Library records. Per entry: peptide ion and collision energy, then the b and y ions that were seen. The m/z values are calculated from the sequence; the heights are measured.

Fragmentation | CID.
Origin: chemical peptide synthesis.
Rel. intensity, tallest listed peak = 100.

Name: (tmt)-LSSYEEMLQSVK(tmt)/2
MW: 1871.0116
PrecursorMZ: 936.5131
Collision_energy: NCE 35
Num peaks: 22
343.254 35 b1+
376.276 100 y1+
430.286 28 b2+
475.344 37 y2+
517.318 31 b3+
562.376 91 y3+
680.382 30 b4+
690.435 73 y4+
765.390 1 y11++
803.519 60 y5+
809.424 95 b5+
938.467 17 b6+
1063.602 54 y7+
1069.507 95 b7+
1182.591 79 b8+
1192.645 41 y8+
1310.650 78 b9+
1355.708 27 y9+
1397.682 35 b10+
1442.740 31 y10+
1496.750 18 b11+
1529.772 81 y11+

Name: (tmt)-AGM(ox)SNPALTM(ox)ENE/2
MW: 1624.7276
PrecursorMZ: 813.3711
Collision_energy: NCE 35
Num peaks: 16
301.207 3 b1+
391.146 4 y3+
505.264 3 b3+
592.296 8 b4+
639.229 41 y5+
706.339 100 b5+
752.313 22 y6+
803.392 7 b6+
823.350 2 y7+
874.429 33 b7+
920.403 70 y8+
987.513 91 b8+
1034.446 5 y9+
1088.561 3 b9+
1121.478 3 y10+
1325.535 3 y12+

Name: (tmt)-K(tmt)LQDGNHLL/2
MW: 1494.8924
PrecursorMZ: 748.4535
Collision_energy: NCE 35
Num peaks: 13
382.245 2 y3+
472.302 18 b4++
553.309 8 y5+
557.835 13 b6++
587.428 4 b1+
626.364 100 b7++
682.906 39 b8++
700.512 4 b2+
828.571 3 b3+
909.479 2 y8+
943.598 30 b4+
1000.619 1 b5+
1114.662 8 b6+

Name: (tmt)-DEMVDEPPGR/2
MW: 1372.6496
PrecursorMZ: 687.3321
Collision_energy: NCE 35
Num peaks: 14
329.193 2 y3+
345.197 5 b1+
426.246 84 y4+
474.240 7 b2+
555.289 41 y5+
605.280 7 b3+
670.315 3 y6+
704.349 6 b4+
769.384 2 y7+
819.376 100 b5+
900.424 5 y8+
948.418 60 b6+
1029.467 4 y9+
1199.545 1 b9+

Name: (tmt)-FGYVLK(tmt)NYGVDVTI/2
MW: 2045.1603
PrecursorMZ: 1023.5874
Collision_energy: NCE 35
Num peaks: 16
597.323 3 b3+
640.892 3 b7++
696.392 4 b4+
722.424 7 b8++
750.934 7 b9++
800.469 8 b10++
809.476 4 b5+
857.982 100 b11++
907.516 31 b12++
958.040 22 b13++
1166.734 3 b6+
1237.699 2 y9+
1280.777 2 b7+
1350.783 2 y10+
1443.840 1 b8+
1449.851 1 y11+

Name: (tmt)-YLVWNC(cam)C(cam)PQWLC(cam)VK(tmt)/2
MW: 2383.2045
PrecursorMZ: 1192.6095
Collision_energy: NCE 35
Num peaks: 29
376.276 19 y1+
393.234 30 b1+
475.344 13 y2+
506.318 60 b2+
580.328 1 y7++
605.386 87 b3+
635.375 55 y3+
660.344 2 y8++
748.459 41 y4+
791.465 38 b4+
797.380 2 y10++
905.508 39 b5+
934.538 35 y5+
996.496 2 y13++
1062.597 6 y6+
1065.539 27 b6+
1159.650 100 y7+
1225.570 36 b7+
1319.680 35 y8+
1322.622 3 b8+
1450.681 25 b9+
1479.711 39 y9+
1593.754 59 y10+
1636.760 18 b10+
1749.844 22 b11+
1779.833 68 y11+
1878.901 16 y12+
1909.875 8 b12+
1991.985 11 y13+

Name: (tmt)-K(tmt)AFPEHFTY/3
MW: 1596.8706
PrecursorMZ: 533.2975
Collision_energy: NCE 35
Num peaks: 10
182.081 2 y1+
283.129 12 y2+
284.132 2 y4++
403.270 4 b3++
430.197 18 y3+
516.318 16 b5++
584.848 100 b6++
587.428 2 b1+
658.465 45 b2+
708.906 2 b8++

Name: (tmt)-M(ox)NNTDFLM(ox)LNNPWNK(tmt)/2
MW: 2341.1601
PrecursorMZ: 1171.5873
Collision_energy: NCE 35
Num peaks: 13
376.276 11 y1+
490.319 22 y2+
773.451 100 y4+
821.366 56 b5+
887.494 33 y5+
968.435 11 b6+
1001.537 33 y6+
1081.519 22 b7+
1114.621 33 y7+
1261.656 22 y8+
1374.740 11 y9+
1521.809 44 y10+
1569.724 22 b11+

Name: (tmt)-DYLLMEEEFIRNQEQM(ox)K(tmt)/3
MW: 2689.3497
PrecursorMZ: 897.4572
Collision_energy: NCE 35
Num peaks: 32
345.197 14 b1+
376.276 19 y1+
508.260 9 b2+
511.761 1 y6++
523.311 1 y2+
621.345 16 b3+
646.353 3 y8++
651.370 9 y3+
719.887 17 y9++
734.429 23 b4+
780.412 6 y4+
784.409 23 y10++
834.929 10 b11++
848.930 15 y11++
865.469 100 b5+
908.471 2 y5+
913.451 3 y12++
955.980 6 b13++
978.971 5 y13++
994.512 17 b6+
1020.501 36 b14++
1022.514 7 y6+
1035.514 12 y14++
1084.530 13 b15++
1092.056 5 y15++
1123.554 12 b7+
1158.048 8 b16++
1173.587 17 y16++
1178.615 2 y7+
1252.597 12 b8+
1399.665 6 b9+
1512.749 3 b10+

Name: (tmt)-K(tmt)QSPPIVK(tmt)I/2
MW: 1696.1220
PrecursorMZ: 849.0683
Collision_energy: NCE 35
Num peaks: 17
489.360 21 y2+
498.816 1 b5++
555.358 6 b6++
587.428 30 b1+
588.428 26 y3+
604.892 7 b7++
701.512 7 y4+
715.487 23 b2+
783.521 100 b8++
798.565 8 y5+
802.519 31 b3+
895.618 49 y6+
899.571 1 b4+
982.650 20 y7+
1109.708 16 b6+
1110.708 20 y8+
1208.777 20 b7+